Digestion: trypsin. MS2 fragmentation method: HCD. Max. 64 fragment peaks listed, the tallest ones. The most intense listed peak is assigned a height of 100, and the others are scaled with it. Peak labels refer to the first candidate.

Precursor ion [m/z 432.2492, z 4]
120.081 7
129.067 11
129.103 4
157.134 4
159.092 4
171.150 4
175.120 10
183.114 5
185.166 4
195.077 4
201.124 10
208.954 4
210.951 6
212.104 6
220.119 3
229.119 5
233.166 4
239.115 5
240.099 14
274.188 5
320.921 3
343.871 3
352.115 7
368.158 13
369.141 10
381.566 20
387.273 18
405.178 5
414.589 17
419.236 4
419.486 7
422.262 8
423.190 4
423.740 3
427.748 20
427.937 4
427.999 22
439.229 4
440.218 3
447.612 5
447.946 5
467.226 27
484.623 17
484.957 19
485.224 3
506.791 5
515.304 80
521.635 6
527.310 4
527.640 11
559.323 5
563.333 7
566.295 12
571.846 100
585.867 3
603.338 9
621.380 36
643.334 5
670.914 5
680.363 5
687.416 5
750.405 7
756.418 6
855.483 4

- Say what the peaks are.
  175.120 y(1)+, 274.188 y(2)+, 387.273 y(3)+, 559.323 y(5)+, 687.416 y(6)+, 422.262 y(7)++, 515.304 y(8)++, 343.871 y(8)+++, 571.846 y(9)++, 381.566 y(9)+++, 621.380 y(10)++, 414.589 y(10)+++, 670.914 y(11)++, 447.612 y(11)+++, 506.791 y(8)-NH3++, 563.333 y(9)-NH3++, 239.115 b(2)-H2O+, 240.099 b(2)-NH3+, 368.158 b(3)-H2O+, 369.141 b(3)-NH3+, 467.226 b(4)-H2O+, 566.295 b(5)-H2O+, 680.363 b(6)-NH3+, 427.748 precursor-H2O++++, 427.999 precursor-NH3++++, 201.124 int EV-CO, 229.119 int EV, 159.092 immonium W, 447.946 y(11)+++ M+1

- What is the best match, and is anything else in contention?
  QQEVVLWRKGDIVR [99%]

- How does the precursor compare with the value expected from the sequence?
  Theoretical m/z 432.2494; mass error -0.5 ppm.

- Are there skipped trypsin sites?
  The enzyme failed to cut after R8 and K9, giving a count of 2.

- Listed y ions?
  y1, y2, y3, y5, y6, y7, y8, y9, y10 and y11.

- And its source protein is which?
  Vacuolar protein sorting-associated protein 26B (VPS26B, Q4G0F5), residues 287 to 300.